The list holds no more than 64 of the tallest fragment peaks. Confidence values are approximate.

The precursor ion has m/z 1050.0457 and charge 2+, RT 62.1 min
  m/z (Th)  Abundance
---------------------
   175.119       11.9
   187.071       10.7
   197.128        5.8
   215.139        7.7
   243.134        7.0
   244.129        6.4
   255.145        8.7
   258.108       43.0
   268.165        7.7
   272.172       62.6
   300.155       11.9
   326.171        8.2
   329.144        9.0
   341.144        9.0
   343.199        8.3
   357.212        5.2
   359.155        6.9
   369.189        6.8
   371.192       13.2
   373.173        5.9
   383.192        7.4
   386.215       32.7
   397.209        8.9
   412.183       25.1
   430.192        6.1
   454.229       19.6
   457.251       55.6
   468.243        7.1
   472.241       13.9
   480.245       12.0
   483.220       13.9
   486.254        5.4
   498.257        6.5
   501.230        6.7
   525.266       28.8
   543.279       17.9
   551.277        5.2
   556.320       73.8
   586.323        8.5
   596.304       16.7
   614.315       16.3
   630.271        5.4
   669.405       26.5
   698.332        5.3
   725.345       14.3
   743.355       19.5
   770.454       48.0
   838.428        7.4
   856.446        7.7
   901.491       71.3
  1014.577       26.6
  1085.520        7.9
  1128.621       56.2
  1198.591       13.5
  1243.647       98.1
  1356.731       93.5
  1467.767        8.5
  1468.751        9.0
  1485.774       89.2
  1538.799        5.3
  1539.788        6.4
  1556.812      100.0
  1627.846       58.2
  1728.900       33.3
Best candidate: not identified

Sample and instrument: enzyme=trypsin. Mass spectrometer used: Q Exactive HF.